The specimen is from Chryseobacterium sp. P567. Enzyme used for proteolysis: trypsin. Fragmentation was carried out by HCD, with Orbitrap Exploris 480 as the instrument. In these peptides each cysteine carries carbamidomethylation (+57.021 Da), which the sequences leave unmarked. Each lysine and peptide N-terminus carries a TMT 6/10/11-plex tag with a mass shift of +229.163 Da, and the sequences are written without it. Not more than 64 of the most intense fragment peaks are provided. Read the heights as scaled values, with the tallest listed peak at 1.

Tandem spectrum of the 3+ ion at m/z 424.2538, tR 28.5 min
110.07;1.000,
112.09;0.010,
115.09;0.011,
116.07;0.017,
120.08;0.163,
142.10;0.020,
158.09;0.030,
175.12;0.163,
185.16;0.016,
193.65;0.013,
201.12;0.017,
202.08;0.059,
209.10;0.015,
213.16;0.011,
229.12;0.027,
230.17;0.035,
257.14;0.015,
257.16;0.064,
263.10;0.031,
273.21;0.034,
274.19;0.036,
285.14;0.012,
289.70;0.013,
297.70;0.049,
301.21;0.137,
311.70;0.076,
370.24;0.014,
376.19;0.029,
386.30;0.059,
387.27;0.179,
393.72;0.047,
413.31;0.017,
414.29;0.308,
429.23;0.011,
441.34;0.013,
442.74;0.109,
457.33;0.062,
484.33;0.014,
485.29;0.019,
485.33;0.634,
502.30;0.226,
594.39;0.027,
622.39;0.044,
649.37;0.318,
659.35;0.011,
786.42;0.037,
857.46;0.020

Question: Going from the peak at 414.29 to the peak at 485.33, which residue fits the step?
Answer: The two peaks differ by 71.04; this matches alanine (A), residue mass 71.04.

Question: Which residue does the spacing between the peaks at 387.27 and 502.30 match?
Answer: Here the gap is 115.03, a match for aspartate (D) with its residue mass of 115.03.

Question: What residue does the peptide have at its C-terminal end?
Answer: R, arginine.

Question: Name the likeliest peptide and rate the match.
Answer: AIAHFDIVR (0.99)

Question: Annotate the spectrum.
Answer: y1+ at 175.12, y2+ at 274.19, y3+ at 387.27, y4+ at 502.30, y5+ at 649.37, y6+ at 786.42, y6++ at 393.72, y7+ at 857.46, y7++ at 429.23, b1+ at 301.21, b2+ at 414.29, b3+ at 485.33, b4+ at 622.39, b4++ at 311.70, b6++ at 442.74, y1-NH3+ at 158.09, y2-NH3+ at 257.16, y3-NH3+ at 370.24, a1+ at 273.21, a2+ at 386.30, a3+ at 457.33, a4+ at 594.39, int IV-CO at 185.16, int DI-CO at 201.12, int AH at 209.10, int IV at 213.16, int DI at 229.12, int HF-CO at 257.14, int FD at 263.10, int HF at 285.14, int FDI at 376.19, imm. H at 110.07, imm. R-NH3 at 112.09, imm. F at 120.08, tag ion at 230.17

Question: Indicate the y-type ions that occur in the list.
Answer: y1, y2, y3, y4, y5, y6 and y7.

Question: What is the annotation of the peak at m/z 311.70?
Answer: m/z 311.70 is b4++: the first 4 residues (AIAH), charge 2+.

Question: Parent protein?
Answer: RagB/SusD family nutrient uptake outer membrane protein (EG352_09535, A0AAD1DV30, Chryseobacterium indologenes), residues 149 to 157; number of other genes with the same peptide: 1.